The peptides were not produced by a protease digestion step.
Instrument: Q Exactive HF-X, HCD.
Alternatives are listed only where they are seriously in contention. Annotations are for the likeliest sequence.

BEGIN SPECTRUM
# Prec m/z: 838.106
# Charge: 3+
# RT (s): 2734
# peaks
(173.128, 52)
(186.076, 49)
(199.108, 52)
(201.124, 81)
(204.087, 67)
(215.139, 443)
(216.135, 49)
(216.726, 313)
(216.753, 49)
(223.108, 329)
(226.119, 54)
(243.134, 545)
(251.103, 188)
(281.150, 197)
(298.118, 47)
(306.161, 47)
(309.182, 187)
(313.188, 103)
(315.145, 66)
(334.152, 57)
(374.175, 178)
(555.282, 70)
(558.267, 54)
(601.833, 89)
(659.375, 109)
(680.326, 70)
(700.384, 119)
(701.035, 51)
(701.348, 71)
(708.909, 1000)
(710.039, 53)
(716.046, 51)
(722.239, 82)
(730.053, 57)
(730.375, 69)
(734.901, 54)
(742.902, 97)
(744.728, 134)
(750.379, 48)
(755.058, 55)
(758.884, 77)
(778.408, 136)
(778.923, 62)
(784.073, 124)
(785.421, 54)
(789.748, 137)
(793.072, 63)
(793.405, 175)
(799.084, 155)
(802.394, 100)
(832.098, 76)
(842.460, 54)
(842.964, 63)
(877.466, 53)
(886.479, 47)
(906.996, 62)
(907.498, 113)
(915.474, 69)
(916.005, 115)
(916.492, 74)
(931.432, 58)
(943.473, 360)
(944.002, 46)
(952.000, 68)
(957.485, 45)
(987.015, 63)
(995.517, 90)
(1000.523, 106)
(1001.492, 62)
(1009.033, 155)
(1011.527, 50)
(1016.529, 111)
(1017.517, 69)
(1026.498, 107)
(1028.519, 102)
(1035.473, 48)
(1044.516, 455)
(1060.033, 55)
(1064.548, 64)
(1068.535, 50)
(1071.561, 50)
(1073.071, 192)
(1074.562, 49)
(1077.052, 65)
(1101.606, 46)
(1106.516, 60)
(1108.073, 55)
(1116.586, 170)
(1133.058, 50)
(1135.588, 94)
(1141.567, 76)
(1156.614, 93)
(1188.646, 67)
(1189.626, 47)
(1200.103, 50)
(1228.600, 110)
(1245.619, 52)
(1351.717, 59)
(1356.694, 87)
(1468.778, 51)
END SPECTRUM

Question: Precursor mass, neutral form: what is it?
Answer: First m/z − 1.00728, then × 3: 2511.296 Da.

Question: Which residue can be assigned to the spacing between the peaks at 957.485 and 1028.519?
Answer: Between the peaks lies a gap of 71.034, matching alanine (A), for which the residue mass is 71.037.

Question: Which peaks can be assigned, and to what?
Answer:
int. TP	199.108
a(2)+	215.139
int. SK	216.135
int. SY-CO	223.108
b(2)+	243.134
int. SY	251.103
y(2)+	281.150
int. FW-CO	306.161
int. PSK	313.188
int. WQ	315.145
int. FW	334.152
b(3)+	374.175
b(6)+	700.384
y(12)++	734.901
b(13)++	742.902
b(14)++	778.408
y(13)++	785.421
prec-H2O+++	832.098
b(15)++	842.460
b(15)++ M+1	842.964
b(16)-H2O++	906.996
b(16)-NH3++	907.498
a(8)+	915.474
b(16)++	916.005
b(8)+	943.473
y(7)+	957.485
b(17)-NH3++	1000.523
b(17)++	1009.033
b(9)-H2O+	1026.498
y(8)+	1028.519
b(9)+	1044.516
b(18)-NH3++	1064.548
b(18)++	1073.071
b(19)-NH3++	1108.073
b(19)++	1116.586
y(19)++	1135.588
b(10)+	1141.567
y(9)+	1156.614
y(20)++	1200.103
b(11)+	1228.600
b(12)+	1356.694
y(12)+	1468.778

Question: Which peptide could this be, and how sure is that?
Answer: LEMIGRNETPSKKAKFWQSYV (99%)

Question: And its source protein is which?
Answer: Myofilin (HERILL_LOCUS15006, A0A7R8V4S6), residues 6 to 26.

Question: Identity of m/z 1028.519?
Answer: The peak at m/z 1028.519 is assigned to y(8)+, which represents the last 8 residues (AKFWQSYV), charge 1+.

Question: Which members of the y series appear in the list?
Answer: y2, y7, y8, y9, y12, y13, y19 and y20.